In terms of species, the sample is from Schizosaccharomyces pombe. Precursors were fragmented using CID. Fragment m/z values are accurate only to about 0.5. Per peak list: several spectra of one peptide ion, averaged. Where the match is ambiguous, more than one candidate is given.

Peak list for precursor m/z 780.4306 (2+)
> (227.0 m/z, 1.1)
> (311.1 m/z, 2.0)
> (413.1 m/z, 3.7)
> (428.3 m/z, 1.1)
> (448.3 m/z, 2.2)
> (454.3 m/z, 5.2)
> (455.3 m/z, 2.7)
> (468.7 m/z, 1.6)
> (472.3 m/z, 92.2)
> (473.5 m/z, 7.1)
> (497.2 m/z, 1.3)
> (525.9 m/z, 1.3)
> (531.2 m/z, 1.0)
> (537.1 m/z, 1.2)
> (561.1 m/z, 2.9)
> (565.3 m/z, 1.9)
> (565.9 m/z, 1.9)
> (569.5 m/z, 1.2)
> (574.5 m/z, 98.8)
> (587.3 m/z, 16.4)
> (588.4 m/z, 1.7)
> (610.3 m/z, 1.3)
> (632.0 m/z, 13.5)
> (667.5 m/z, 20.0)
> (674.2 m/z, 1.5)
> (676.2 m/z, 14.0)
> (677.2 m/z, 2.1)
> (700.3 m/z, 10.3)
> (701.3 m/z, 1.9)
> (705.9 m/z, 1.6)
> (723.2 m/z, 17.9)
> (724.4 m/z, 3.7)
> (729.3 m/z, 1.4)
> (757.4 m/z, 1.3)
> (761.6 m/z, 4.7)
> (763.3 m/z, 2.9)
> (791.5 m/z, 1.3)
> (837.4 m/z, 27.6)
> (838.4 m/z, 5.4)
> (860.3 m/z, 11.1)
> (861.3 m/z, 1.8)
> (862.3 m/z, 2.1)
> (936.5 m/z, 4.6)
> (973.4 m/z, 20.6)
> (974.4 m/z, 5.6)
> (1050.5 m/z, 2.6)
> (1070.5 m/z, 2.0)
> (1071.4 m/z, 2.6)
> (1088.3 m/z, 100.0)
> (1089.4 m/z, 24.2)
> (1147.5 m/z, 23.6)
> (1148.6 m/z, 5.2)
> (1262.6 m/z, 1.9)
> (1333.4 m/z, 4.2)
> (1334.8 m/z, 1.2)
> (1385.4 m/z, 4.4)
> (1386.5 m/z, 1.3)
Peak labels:
472.3: y4
587.3: y5 +D
700.3: y6 +I
837.4: y7 +H
936.5: y8 +V
1050.5: y9 +N
1147.5: y10 +P
574.5: y10++
632.0: y11++ +D
1333.4: y12 +A
667.5: y12++
413.1: b4
723.2: b7 +PNV
860.3: b8 +H
973.4: b9 +I
1088.3: b10 +D
1385.4: b13 +PTV
454.3: y4-H2O
1071.4: b10-NH3
588.4: y5 isotope
701.3: y6 isotope
838.4: y7 isotope
861.3: b8 isotope
974.4: b9 isotope
1089.4: b10 isotope
1148.6: y10 isotope
1386.5: b13 isotope
Candidate: LLADPNVHIDPTVR - 99%
PTMs: none
Theoretical neutral mass: 1558.8467 Da
Residues the ladder does not order: P11-V13